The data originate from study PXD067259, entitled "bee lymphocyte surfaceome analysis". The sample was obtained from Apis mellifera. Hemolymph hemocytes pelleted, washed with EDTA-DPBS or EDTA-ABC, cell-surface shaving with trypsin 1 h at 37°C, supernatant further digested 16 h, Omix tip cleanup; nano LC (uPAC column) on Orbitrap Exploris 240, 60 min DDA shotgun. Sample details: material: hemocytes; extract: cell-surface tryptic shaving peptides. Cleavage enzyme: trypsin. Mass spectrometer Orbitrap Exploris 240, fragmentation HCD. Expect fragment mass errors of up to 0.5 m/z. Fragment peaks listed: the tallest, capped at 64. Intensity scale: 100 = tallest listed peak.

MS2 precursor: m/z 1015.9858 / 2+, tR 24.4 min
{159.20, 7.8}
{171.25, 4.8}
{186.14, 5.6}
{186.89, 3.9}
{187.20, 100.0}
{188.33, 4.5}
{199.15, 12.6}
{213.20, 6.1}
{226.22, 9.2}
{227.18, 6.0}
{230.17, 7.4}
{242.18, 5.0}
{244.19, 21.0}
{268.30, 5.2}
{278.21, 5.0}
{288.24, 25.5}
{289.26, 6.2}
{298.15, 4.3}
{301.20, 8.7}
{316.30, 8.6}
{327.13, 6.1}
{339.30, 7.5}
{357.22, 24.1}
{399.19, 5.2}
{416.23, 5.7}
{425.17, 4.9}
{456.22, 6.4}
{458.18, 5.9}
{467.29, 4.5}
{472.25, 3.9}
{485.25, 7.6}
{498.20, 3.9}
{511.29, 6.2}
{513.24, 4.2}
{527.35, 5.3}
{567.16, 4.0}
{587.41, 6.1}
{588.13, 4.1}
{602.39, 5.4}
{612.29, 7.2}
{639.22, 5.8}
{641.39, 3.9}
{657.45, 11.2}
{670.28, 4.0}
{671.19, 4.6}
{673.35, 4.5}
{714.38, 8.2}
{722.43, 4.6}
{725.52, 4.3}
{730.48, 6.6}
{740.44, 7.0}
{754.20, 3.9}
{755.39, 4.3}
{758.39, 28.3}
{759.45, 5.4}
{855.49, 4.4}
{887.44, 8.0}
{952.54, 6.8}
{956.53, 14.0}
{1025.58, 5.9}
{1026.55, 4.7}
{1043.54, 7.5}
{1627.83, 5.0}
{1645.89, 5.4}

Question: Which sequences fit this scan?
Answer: KPTGTTATPTSWDNADVTPA (very strong)

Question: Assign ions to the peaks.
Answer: 187.20 -> y2, 758.39 -> b8, 288.24 -> y3, 956.53 -> b10, 657.45 -> b7, 226.22 -> b2, 159.20 -> Imm-W, 1043.54 -> b11, 740.44 -> b8-H2O, 730.48 -> a8, 327.13 -> b3, 1025.58 -> b11-H2O, 759.45 -> b8 iso1, 1627.83 -> b16-NH3, 467.29 -> b5-H2O, 855.49 -> b9, 670.28 -> y7-NH3

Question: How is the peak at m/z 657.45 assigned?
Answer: mz=657.45; ion=b7; description=the first 7 residues (KPTGTTA), charge 1+

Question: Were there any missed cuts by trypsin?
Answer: None were missed.